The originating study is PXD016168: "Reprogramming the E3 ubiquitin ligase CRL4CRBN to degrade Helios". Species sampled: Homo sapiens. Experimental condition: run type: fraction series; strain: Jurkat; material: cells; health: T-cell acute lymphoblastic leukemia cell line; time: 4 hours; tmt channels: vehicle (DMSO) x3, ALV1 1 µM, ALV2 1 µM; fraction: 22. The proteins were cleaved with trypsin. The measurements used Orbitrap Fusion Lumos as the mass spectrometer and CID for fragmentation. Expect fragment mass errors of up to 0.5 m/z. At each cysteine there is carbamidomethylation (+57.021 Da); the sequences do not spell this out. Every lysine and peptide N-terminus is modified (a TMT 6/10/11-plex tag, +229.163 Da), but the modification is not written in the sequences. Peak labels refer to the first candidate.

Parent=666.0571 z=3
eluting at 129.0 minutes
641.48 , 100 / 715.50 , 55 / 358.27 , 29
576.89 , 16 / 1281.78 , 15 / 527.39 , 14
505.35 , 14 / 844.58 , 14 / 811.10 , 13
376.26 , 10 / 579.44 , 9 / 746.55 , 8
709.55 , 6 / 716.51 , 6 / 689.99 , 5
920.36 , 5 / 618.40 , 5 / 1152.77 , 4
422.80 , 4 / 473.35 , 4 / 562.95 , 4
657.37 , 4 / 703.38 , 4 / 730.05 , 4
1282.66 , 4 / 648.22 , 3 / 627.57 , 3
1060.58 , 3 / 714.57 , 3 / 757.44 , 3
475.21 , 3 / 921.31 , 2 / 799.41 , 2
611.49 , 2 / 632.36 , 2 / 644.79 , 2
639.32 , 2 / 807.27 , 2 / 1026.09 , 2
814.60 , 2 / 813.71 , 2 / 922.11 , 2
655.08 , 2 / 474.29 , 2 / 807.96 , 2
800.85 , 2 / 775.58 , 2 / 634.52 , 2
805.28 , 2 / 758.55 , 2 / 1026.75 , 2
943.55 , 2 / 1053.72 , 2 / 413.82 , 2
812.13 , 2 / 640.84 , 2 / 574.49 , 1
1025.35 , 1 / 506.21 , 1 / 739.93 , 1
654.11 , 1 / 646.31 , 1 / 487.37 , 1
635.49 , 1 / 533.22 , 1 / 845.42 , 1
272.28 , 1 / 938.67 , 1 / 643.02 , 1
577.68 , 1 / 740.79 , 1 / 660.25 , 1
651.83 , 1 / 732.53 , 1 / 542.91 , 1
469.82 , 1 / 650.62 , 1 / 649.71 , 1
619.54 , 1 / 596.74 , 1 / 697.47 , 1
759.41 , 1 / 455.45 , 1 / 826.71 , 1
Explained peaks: 376.26 is y1 | 505.35 is y2 | 618.40 is y3 | 715.50 is y4 | 844.58 is y5 | 422.80 is y5++ | 611.49 is y8++ | 709.55 is y10++ | 579.44 is b3 | 527.39 is b7++ | 1152.77 is b8 | 576.89 is b8++ | 1281.78 is b9 | 641.48 is b9++ | 689.99 is b10++ | 746.55 is b11++ | 811.10 is b12++ | 757.44 is b5-H2O | 632.36 is b9-H2O++ | 358.27 is y1-H2O or y4++ | 506.21 is y2 13C | 619.54 is y3 13C | 716.51 is y4 13C | 758.55 is b5-H2O 13C | 845.42 is y5 13C | 1282.66 is b9 13C
Shortlist:
1. HLVPVYDVEPLEK - almost certain, 99%
Mods: only the fixed ones
Molecular formula: C88[13C]8H152N18[15N]2O25
Calculated mass: 1995.1447 Da
Error: +2.4 ppm
Share of listed intensity explained: 76%
Cleavages seen: 8 of 12
Species: Homo sapiens
Measured neutral mass: 1995.149 Da
Termini: one end was not made by the enzyme
Order taken from the database: H1-V3, P4-V5, Y6-D7